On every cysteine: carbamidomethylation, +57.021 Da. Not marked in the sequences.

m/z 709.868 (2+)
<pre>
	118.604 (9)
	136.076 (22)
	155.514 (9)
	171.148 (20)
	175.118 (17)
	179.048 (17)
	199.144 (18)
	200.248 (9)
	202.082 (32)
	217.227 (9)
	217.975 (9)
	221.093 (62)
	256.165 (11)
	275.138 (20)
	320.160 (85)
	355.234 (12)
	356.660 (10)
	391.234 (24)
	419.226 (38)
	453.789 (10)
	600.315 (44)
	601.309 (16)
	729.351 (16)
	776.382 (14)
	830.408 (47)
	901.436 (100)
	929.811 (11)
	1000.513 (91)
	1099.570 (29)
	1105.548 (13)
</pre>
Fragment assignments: {"y1 +R": 175.118, "y6": 600.315, "y7 +E": 729.351, "y8 +T": 830.408, "y9 +A": 901.436, "y10 +V": 1000.513, "y11 +V": 1099.570, "b2 +YG": 221.093, "b3 +V": 320.160, "b4 +V": 419.226, "y7-17^2": 356.660, "a4": 391.234, "internal-VV-28": 171.148, "internal-VV": 199.144, "internal-GVV": 256.165, "internal-GVVV": 355.234, "immonium Y": 136.076}
Peptide matches:
* YGVVVATEGPEAAR (99%)
Formula: C62H99N17O21 | Monoisotopic mass: 1417.7201 Da | Bond coverage: 8 of 13 | Protein: Amine oxidase domain-containing protein (LOC112274656, A0A2K1L2B8) | Precursor neutral mass: 1417.721 Da | Residues whose order the peaks leave open: Y1-G2, G9-A13

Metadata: Material from Physcomitrium patens was analysed. Sample details: material: protonema; treatment: high light; time: 1 h; mixed genotypes: wild type background (plastid roGFP2 sensor line) and gr1 knockout. The protease used was trypsin. Instrument and fragmentation method: Q Exactive, HCD.